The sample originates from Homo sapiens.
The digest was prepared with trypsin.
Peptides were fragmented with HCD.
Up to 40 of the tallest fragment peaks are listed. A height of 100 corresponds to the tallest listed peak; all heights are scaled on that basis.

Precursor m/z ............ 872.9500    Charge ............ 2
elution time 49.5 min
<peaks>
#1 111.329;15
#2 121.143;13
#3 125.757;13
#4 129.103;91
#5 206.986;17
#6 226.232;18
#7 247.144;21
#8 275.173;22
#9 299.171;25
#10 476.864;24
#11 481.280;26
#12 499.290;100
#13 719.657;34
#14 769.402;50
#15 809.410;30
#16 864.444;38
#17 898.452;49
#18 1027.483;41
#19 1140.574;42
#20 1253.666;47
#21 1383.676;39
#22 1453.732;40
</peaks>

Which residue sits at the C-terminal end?
Lysine [K].

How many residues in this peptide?
Number of residues: 14.

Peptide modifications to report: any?
None.

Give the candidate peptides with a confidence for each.
KYAELLEEHRNSQK
Confidence: very likely, 90%
Alternative assignments: none

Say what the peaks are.
m/z 129.103: y1-H2O
m/z 275.173: y2
m/z 769.402: y6
m/z 864.444: precursor-NH3^2
m/z 898.452: y7
m/z 1027.483: y8
m/z 1140.574: y9
m/z 1253.666: y10
m/z 1383.676: b11
m/z 1453.732: y12

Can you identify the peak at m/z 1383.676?
m/z 1383.676 is b11: the first 11 residues (KYAELLEEHRN), charge 1+.